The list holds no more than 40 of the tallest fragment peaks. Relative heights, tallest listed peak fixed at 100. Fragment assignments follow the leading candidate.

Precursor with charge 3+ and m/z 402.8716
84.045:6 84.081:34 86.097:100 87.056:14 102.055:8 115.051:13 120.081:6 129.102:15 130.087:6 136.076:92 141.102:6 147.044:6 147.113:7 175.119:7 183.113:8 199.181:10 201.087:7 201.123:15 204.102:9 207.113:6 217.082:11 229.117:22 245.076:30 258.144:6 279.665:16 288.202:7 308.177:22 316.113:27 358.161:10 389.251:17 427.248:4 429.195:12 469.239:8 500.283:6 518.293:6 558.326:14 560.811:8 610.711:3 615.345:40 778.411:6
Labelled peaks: 147.11 (y1 +K) | 389.25 (y2 +K(gg)) | 518.29 (y3 +E) | 615.35 (y4 +P) | 308.18 (y4^2) | 778.41 (y5 +Y) | 229.12 (b2 +LD) | 358.16 (b3 +E) | 429.20 (b4 +A) | 129.10 (y1-18) | 130.09 (y1-17) | 500.28 (y3-18) | 201.12 (a2) | 201.09 (int(EA)) | 217.08 (int(DE-28)) | 245.08 (int(DE)) | 316.11 (int(DEA)) | 469.24 (int(PEK(gg))) | 84.05 (immonium E-18) | 84.08 (immonium K-17) | 86.10 (immonium L/I) | 102.06 (immonium E) | 136.08 (immonium Y)
Match: LDEAYPEK(gg)K
Chance of being right: 99%
Could also be: -
Modified residues: a diglycine remnant of ubiquitin on K8 | Explained intensity: 78% | Precursor neutral mass: 1205.593 Da

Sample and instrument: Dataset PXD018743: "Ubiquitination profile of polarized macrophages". Biological source: Mus musculus. Experimental condition: material: macrophages; treatment: vehicle (PBS); extract: K-ε-GG ubiquitin remnant peptide enrichment. Peptides were generated by digestion with trypsin. Tandem mass spectra were obtained on Q Exactive by means of HCD fragmentation.